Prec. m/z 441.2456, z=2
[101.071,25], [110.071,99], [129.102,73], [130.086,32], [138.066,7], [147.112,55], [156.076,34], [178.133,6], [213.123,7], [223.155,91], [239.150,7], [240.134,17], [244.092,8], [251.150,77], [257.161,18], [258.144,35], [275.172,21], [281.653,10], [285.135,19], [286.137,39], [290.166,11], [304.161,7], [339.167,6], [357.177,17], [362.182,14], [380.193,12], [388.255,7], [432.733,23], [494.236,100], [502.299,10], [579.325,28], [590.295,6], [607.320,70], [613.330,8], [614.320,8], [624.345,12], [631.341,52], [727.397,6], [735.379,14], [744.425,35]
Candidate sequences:
1. HIENIQK (99%)
Modified residues: none; Elemental formula: C38H64N12O12; Monoisotopic mass: 880.4767 Da; Bond coverage: 6 of 6; Neutral mass: 880.477 Da
Peak identities:
[101.071,25] imm Q, [110.071,99] imm H, [129.102,73] y1-H2O, [130.086,32] y1-NH3, [138.066,7] n/a, [147.112,55] y1, [156.076,34] n/a, [178.133,6] n/a, [213.123,7] n/a, [223.155,91] a2, [239.150,7] n/a, [240.134,17] n/a, [244.092,8] int EN, [251.150,77] b2, [257.161,18] y2-H2O, [258.144,35] y2-NH3, [275.172,21] y2, [281.653,10] n/a, [285.135,19] n/a, [286.137,39] n/a, [290.166,11] n/a, [304.161,7] b5++, [339.167,6] int IEN-H2O, [357.177,17] int IEN, [362.182,14] b3-H2O, [380.193,12] b3, [388.255,7] y3, [432.733,23] precursor-NH3++, [494.236,100] b4, [502.299,10] y4, [579.325,28] a5, [590.295,6] b5-NH3, [607.320,70] b5, [613.330,8] y5-H2O, [614.320,8] y5-NH3, [624.345,12] n/a, [631.341,52] y5, [727.397,6] y6-NH3, [735.379,14] b6, [744.425,35] y6

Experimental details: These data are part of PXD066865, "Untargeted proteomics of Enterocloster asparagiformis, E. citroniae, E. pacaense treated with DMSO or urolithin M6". Conditions of this sample: material: cell lysate; treatment: vehicle (DMSO); time: 4 h. Proteins were digested with trypsin. Spectrometer: Orbitrap Fusion.